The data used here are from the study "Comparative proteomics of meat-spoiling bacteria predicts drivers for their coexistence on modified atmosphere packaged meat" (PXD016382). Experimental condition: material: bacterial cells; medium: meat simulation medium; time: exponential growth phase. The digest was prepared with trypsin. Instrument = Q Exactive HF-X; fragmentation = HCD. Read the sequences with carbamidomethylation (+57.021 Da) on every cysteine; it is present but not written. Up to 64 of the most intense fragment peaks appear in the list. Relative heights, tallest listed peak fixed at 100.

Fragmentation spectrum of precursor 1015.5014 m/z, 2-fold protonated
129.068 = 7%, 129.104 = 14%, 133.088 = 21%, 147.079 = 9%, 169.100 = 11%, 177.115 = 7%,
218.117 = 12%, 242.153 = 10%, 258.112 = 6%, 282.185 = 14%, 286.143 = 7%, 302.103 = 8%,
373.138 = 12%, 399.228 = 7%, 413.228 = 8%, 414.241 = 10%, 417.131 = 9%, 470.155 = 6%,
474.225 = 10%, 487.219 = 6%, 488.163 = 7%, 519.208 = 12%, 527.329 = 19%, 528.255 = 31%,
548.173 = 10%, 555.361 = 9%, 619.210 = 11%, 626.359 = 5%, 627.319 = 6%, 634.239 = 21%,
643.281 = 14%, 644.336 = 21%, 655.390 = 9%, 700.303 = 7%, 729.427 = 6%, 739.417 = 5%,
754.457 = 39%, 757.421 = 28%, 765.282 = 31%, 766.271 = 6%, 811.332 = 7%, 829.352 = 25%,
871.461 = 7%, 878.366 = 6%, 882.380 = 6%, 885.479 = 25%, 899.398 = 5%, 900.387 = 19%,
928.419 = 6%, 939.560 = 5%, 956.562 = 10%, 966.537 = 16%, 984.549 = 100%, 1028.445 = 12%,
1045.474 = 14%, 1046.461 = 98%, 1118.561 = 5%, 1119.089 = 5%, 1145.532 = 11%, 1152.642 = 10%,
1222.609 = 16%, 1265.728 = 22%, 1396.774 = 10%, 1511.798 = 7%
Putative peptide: TEKDGLIQVPAIMDN(deam)GEAGA
Certainty: good
Other candidates: none
Mods: deamidation on N15
Chemical formula: C85H140N22O33S
Calculated monoisotopic mass: 2028.9674 Da
Precursor mass error: +10.3 ppm
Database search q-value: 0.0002
From protein: Aspartyl/glutamyl-tRNA(Asn/Gln) amidotransferase subunit C (gatC, A0AAW8R964)
Taxon: Carnobacterium divergens
Observed mass: 2028.988 Da
Stretches of unproven order: T1-D4, G5-L6, P10-A11, N15-E17, G19-A20
Peak identities:
129.068 = 7% = y2-H2O, 129.104 = 14% = none, 133.088 = 21% = none, 147.079 = 9% = y2, 169.100 = 11% = int PA, 177.115 = 7% = none,
218.117 = 12% = y3, 242.153 = 10% = int IQ, 258.112 = 6% = int GEA, 282.185 = 14% = int PAI, 286.143 = 7% = int DGL, 302.103 = 8% = int N(deam)GE,
373.138 = 12% = int N(deam)GEA, 399.228 = 7% = int DGLI, 413.228 = 8% = int PAIM, 414.241 = 10% = int KDGL, 417.131 = 9% = int DN(deam)GE, 470.155 = 6% = none,
474.225 = 10% = b4, 487.219 = 6% = none, 488.163 = 7% = none, 519.208 = 12% = y6, 527.329 = 19% = none, 528.255 = 31% = int PAIMD,
548.173 = 10% = none, 555.361 = 9% = none, 619.210 = 11% = none, 626.359 = 5% = none, 627.319 = 6% = none, 634.239 = 21% = y7,
643.281 = 14% = int PAIMDN(deam), 644.336 = 21% = b6, 655.390 = 9% = none, 700.303 = 7% = none, 729.427 = 6% = a7, 739.417 = 5% = none,
754.457 = 39% = none, 757.421 = 28% = b7, 765.282 = 31% = y8, 766.271 = 6% = none, 811.332 = 7% = none, 829.352 = 25% = none,
871.461 = 7% = none, 878.366 = 6% = y9, 882.380 = 6% = none, 885.479 = 25% = b8, 899.398 = 5% = none, 900.387 = 19% = none,
928.419 = 6% = none, 939.560 = 5% = none, 956.562 = 10% = none, 966.537 = 16% = b9-H2O, 984.549 = 100% = b9, 1028.445 = 12% = y11-H2O,
1045.474 = 14% = none, 1046.461 = 98% = y11, 1118.561 = 5% = none, 1119.089 = 5% = none, 1145.532 = 11% = y12, 1152.642 = 10% = b11,
1222.609 = 16% = none, 1265.728 = 22% = b12, 1396.774 = 10% = b13, 1511.798 = 7% = b14